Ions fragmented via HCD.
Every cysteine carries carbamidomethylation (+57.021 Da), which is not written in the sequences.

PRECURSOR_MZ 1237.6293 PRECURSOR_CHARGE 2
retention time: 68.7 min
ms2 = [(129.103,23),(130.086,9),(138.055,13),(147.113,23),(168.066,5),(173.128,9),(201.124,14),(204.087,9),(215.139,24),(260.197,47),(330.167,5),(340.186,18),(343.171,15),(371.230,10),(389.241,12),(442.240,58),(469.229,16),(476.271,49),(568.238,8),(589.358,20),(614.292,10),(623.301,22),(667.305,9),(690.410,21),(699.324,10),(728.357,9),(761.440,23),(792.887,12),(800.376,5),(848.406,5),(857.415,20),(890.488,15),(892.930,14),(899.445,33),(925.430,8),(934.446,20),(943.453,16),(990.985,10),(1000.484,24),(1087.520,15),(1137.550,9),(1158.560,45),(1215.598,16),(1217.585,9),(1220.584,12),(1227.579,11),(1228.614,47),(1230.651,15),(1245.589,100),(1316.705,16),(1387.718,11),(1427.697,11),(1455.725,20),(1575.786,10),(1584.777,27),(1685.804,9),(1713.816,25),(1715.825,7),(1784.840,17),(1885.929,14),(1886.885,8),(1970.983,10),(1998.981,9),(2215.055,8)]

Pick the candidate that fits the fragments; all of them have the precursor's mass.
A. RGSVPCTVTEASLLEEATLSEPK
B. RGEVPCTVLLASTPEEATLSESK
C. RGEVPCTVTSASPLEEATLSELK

RGEVPCTVTSASPLEEATLSELK, option C. Compare the matched b and y ions: 8 for A, 7 for B and 33 for C.

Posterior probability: 99%
Peak identities:
129.103  y1-H2O
130.086  y1-NH3
147.113  y1
173.128  int(TV-CO)
201.124  int(TV)
215.139  int(TL)
260.197  y2
330.167  int(LSE)
340.186  int(PLE)
343.171  b3
371.230  y3-H2O
389.241  y3
442.240  b4
469.229  int(PLEE)
476.271  y4
589.358  y5
614.292  b12-H2O++
623.301  b12++
690.410  y6
699.324  b6
728.357  b14++
761.440  y7
792.887  b15++
800.376  b7
848.406  b16-H2O++
857.415  b16++
890.488  y8
892.930  b17++
899.445  b8
934.446  b18-H2O++
943.453  b18++
990.985  b19-H2O++
1000.484  b9
1087.520  b10
1158.560  b11
1227.579  b12-H2O
1228.614  precursor-H2O++
1245.589  b12
1316.705  y12
1387.718  y13
1455.725  b14
1575.786  y15
1584.777  b15
1713.816  b16
1784.840  b17
1885.929  b18
1970.983  a19
1998.981  b19
2215.055  b21